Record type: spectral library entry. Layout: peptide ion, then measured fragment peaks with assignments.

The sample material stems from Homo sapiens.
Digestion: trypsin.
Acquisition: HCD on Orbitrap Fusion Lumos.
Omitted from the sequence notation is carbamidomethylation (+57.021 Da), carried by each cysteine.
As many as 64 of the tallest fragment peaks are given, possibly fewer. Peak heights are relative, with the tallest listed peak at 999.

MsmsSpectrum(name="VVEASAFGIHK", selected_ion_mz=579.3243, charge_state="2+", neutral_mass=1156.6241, data={110.071: (619, "H immonium"), 120.081: (236, "F immonium"), 129.102: (473, "y1-H2O"), 130.086: (256, "y1-NH3"), 136.076: 320, 147.113: (580, "y1"), 157.097: 89, 159.092: 371, 171.149: (676, "a2"), 175.119: 487, 199.144: (325, "b2"), 201.124: 121, 202.083: 97, 209.140: 240, 219.150: 90, 223.108: 996, 237.135: 204, 246.125: 149, 248.114: 163, 251.103: 131, 266.126: 697, 274.188: 100, 283.151: 156, 284.172: (256, "y2"), 294.114: 225, 323.146: 85, 333.193: 634, 394.184: 220, 454.280: (98, "y4"), 462.247: 117, 471.246: (95, "y9-H2O++"), 480.260: 164, 498.249: 227, 515.767: 527, 517.782: 97, 526.770: 131, 544.279: 114, 561.315: 144, 562.285: 151, 570.791: 142, 571.286: 145, 573.971: 174, 574.302: 129, 601.345: (113, "y5"), 618.338: 483, 634.284: 189, 675.870: 87, 759.418: (210, "y7"), 765.408: 934, 769.909: 220, 775.423: 85, 808.337: 266, 828.390: 111, 830.452: (224, "y8"), 838.419: 133, 846.487: 104, 876.445: 177, 884.396: 97, 893.466: 999, 909.381: 689, 922.491: 256, 941.486: (195, "y9-H2O"), 959.496: (548, "y9"), 988.489: 85})
Match confidence: 0.90

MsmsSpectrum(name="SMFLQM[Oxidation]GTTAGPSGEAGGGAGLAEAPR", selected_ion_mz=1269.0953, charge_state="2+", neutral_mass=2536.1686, data={175.119: (44, "y1"), 219.079: (86, "b2"), 233.163: (33, "int(FL-CO)"), 255.145: (32, "y2-NH3"), 261.160: (27, "int(FL)"), 272.172: (183, "y2"), 276.100: (33, "int(QM[Oxidation])"), 321.125: 46, 343.208: (197, "y3"), 366.149: (214, "b3"), 389.222: 37, 435.413: 26, 472.253: (84, "y4"), 479.234: (61, "b4"), 499.209: 29, 536.253: (33, "int(FLQM[Oxidation])"), 543.288: (134, "y5"), 607.290: (34, "b5"), 656.928: 28, 713.398: (144, "y7"), 736.319: (40, "b6-H2O"), 754.336: 35, 784.431: (51, "y8"), 811.339: (39, "b7"), 841.451: (62, "y9"), 894.385: (31, "b8-H2O"), 898.475: (112, "y10"), 912.394: (30, "b8"), 942.423: 29, 955.498: (239, "y11"), 977.435: 44, 984.472: 31, 985.459: 35, 1026.535: (218, "y12"), 1066.468: (56, "b10-H2O"), 1084.473: (33, "b10"), 1155.577: (50, "y13"), 1171.604: 67, 1212.598: (155, "y14"), 1251.577: 39, 1300.641: 33, 1378.669: (40, "y16-H2O"), 1396.682: (511, "y16"), 1435.693: (44, "y17-H2O"), 1436.701: (58, "y17-H2O isotope"), 1453.704: (999, "y17"), 1524.740: (426, "y18"), 1625.787: (342, "y19"), 1726.828: (64, "y20"), 1766.897: 34, 1783.855: (313, "y21"), 1866.880: 103, 1930.883: (59, "y22"), 1932.846: 39, 1994.959: (45, "y23-CH4SO")})
Match confidence: 0.99

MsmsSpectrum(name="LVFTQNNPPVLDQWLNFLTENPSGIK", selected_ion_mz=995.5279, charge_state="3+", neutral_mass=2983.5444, data={159.091: (639, "W immonium"), 178.218: 140, 185.165: (99, "a2"), 213.160: (191, "b2"), 234.124: 93, 244.093: (75, "int(DQ)"), 294.181: (64, "int(PPV)"), 317.220: (133, "y3"), 357.176: (125, "int(LDQ)"), 360.231: (79, "b3"), 375.204: (124, "int(LNF)"), 407.265: (100, "int(PPVL)"), 425.239: (76, "int(PVLD)"), 501.304: (596, "y5"), 522.293: (280, "int(PPVLD)"), 588.250: 102, 589.336: (95, "b5"), 605.272: 128, 615.347: (403, "y6"), 650.353: (304, "int(PPVLDQ)"), 703.380: (131, "b6"), 744.392: (314, "y7"), 764.406: 71, 772.390: 67, 773.401: 68, 799.404: (105, "b7-H2O"), 800.400: (308, "b7-NH3"), 808.448: 62, 817.419: (439, "b7"), 826.923: 128, 836.424: 88, 837.442: 73, 845.438: (941, "y8"), 914.473: (107, "b8"), 917.450: 82, 940.517: (70, "y9-H2O"), 949.509: 129, 958.522: (893, "y9"), 1063.556: 149, 1064.573: 84, 1065.559: 88, 1075.566: (122, "y19-H2O++"), 1076.554: 154, 1084.571: (245, "y19++"), 1085.075: (427, "y19++ isotope"), 1093.571: (179, "b10-NH3"), 1105.589: (513, "y10"), 1110.593: (219, "b10"), 1201.636: (69, "y11-H2O"), 1202.603: (191, "y11-NH3"), 1207.635: 76, 1210.625: 211, 1219.630: (999, "y11"), 1223.671: (105, "b11"), 1307.663: 70, 1315.676: (86, "y12-NH3"), 1332.717: (488, "y12"), 1338.708: (106, "b12"), 1348.765: 62, 1449.749: (80, "b13-NH3"), 1450.735: 94, 1466.754: (174, "b13"), 1467.767: (191, "b13 isotope"), 1518.808: (155, "y13")})
Match confidence: 0.99

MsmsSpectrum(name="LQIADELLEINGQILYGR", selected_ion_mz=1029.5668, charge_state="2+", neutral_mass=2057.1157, data={175.119: (143, "y1"), 178.224: 74, 186.088: (66, "int(GQ)"), 211.143: 67, 225.123: (114, "b2-NH3"), 232.140: (259, "y2"), 242.150: (946, "b2"), 243.132: (79, "int(EL)"), 245.076: (78, "int(DE)"), 268.165: 136, 280.166: 123, 300.159: 83, 328.188: 93, 330.324: 74, 338.206: (117, "b3-NH3"), 339.204: 122, 355.236: (202, "b3"), 358.162: (107, "int(DEL)"), 395.204: (273, "y3"), 429.200: (187, "int(IADE)"), 472.241: 371, 508.288: (227, "y4"), 542.282: 272, 557.255: 114, 621.369: (138, "y5"), 635.301: 114, 652.333: (136, "b6-H2O"), 653.322: (165, "b6-NH3"), 655.368: 99, 670.336: (260, "b6"), 671.329: 134, 681.366: 104, 688.334: 100, 749.428: (98, "y6"), 783.415: (215, "b7"), 806.452: (362, "y7"), 896.503: (92, "b8"), 900.153: 74, 903.478: (133, "y8-NH3"), 912.470: 122, 920.495: (755, "y8"), 1022.478: 112, 1025.546: (109, "b9"), 1026.568: 114, 1033.580: (746, "y9"), 1145.613: (108, "y10-NH3"), 1162.624: (995, "y10"), 1275.702: (999, "y11"), 1335.691: 139, 1388.781: (345, "y12"), 1517.829: (217, "y13"), 1518.828: (248, "y13 isotope"), 1632.850: (283, "y14"), 1633.859: (461, "y14 isotope"), 1703.884: (432, "y15"), 1704.892: (538, "y15 isotope"), 1705.919: 122, 1816.960: (206, "y16"), 1817.983: 256})
Match confidence: 0.99